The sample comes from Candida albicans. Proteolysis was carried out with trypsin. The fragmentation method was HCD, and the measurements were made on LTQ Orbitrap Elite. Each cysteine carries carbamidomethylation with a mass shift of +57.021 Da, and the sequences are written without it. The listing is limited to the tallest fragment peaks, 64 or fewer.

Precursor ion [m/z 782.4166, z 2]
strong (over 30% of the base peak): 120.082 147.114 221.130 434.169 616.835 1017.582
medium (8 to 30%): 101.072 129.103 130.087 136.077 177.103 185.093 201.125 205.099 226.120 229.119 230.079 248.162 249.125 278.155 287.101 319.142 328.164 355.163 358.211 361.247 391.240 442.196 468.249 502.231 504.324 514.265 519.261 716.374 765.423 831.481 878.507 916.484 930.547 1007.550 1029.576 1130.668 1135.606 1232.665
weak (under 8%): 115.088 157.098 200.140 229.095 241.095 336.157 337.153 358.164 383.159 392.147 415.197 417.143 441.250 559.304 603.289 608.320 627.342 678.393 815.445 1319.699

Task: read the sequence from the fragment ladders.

The precursor is at m/z 782.4166, its charge is 2+, and its neutral mass is 1562.819 Da.

y ions read from the C-terminal end; the starting point is water plus a proton (19.018):
y1 147.114: +128.096 = K
y2 278.155: +131.041 = M
y3 391.240: +113.085 = L/I
y4 504.324: +113.084 = L/I
y? 831.481: +327.157 = an unassigned stretch
y? 930.547: +99.066 = V
y? 1017.582: +87.035 = S
y? 1130.668: +113.086 = L/I
From the final y ion to the whole peptide (MH+): 433.16 = an unassigned stretch

b ions: N-terminus first, starting mass one proton (1.007):
b2 205.099: +204.092 = perhaps F + G (order unknown)
b3 319.142: +114.043 = N
b4 434.169: +115.027 = D

Reading, N- to C-terminus: <gap 204.092>NDLSV<gap 327.157>LLMK (unresolved stretches are given as masses). L = Leu or Ile.

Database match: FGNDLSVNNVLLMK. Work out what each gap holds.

- FG: calculated 204.090, observed 204.092
- NNV: calculated 327.154, observed 327.157
The peptide's calculated mass is 1562.813 Da.

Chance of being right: 99%
Peak annotations: y1 147.114 | y2 278.155 | y3 391.240 | y4 504.324 | y7 831.481 | y8 930.547 | y9 1017.582 | y10 1130.668 | b2 205.099 | b3 319.142 | b4 434.169 | y1-H2O 129.103 | y1-NH3 130.087 | b4-NH3 417.143 | a2 177.103 | int. GND 287.101 | int. VNN 328.164 | int. SVNN 415.197 | int. NNVL 441.250 | imm F 120.082